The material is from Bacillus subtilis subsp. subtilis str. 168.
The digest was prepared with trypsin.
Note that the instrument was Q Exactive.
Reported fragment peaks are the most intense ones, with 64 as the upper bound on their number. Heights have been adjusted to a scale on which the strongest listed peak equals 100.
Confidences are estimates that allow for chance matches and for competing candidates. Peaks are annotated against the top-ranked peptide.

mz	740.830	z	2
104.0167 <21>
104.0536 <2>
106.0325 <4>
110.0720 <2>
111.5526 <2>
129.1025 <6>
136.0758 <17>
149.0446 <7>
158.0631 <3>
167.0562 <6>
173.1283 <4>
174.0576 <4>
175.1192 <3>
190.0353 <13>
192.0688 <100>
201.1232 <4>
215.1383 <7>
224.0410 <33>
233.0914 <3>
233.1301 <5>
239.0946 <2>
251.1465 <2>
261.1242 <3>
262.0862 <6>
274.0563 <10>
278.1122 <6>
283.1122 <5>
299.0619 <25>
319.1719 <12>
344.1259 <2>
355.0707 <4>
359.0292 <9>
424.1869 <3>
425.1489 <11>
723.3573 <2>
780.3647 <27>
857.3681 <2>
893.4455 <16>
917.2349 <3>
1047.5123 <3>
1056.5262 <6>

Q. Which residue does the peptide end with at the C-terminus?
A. Arginine, symbol R.

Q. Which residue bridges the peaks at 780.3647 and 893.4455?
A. Measured gap 113.0808 versus residue mass 113.0841: a match to leucine or isoleucine (L/I).

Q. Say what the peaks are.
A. 175.1192 -> y(1), 319.1719 -> y(3), 780.3647 -> y(8), 893.4455 -> y(9), 278.1122 -> b(2), 425.1489 -> b(3), 424.1869 -> internal-M[+15.9949]YL, 104.0536 -> imm M, 136.0758 -> imm Y

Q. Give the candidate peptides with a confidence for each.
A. YNM[+15.9949]YLGAAFDGSR
ID confidence: almost certain, 99%

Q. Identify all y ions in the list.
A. y1, y3, y8 and y9.

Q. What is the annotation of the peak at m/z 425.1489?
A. m/z 425.1489 represents b(3), namely the first 3 residues (YNM), charge 1+.